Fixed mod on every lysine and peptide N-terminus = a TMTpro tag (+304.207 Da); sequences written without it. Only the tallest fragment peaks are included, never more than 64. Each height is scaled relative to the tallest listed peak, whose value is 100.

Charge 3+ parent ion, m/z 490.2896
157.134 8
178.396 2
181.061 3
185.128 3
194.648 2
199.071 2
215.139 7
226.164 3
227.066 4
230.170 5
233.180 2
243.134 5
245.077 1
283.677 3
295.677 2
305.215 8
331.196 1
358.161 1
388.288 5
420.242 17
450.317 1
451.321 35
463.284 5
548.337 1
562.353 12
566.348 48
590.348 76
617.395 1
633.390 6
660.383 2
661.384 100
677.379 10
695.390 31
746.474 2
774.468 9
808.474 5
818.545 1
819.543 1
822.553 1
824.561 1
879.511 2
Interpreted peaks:
* 451.321 = y1+ +K
* 226.164 = y1++
* 566.348 = y2+ +D
* 283.677 = y2++
* 695.390 = y3+ +E
* 808.474 = y4+ +L
* 879.511 = y5+ +A
* 420.242 = b1+ +D
* 590.348 = b3+ +AV
* 661.384 = b4+ +A
* 774.468 = b5+ +L
* 548.337 = y2-H2O+
* 677.379 = y3-H2O+
* 463.284 = a2+
* 562.353 = a3+
* 633.390 = a4+
* 746.474 = a5+
* 157.134 = AL-CO internal
* 185.128 = AL internal
* 215.139 = LE-CO internal
* 227.066 = ED-H2O internal
* 243.134 = LE internal
* 245.077 = ED internal
* 358.161 = LED internal
* 305.215 = intact tag
Leading candidate: DAVALEDK, 99%
Modified residues: only the fixed ones
Calculated mass: 1467.8430 Da
Precursor error: +2.7 ppm
Share of listed intensity explained: 93%
Order taken from the database: A2-V3

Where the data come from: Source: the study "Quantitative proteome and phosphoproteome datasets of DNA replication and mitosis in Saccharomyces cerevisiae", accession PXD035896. Species sampled: Saccharomyces cerevisiae. Cells harvested by centrifugation, rinsed with 20% TCA, digested, TMT-labelled and multiplexed; proteome and phosphopeptide-enriched fractions analysed on Orbitrap Fusion Lumos and Orbitrap Eclipse. Conditions of this sample: strain: W303; material: cells; genotype: wild type; medium: YEPD (yeast extract, peptone, glucose); method: TMT isobaric labelling. The peptides result from digestion with trypsin. Peptides were fragmented with HCD.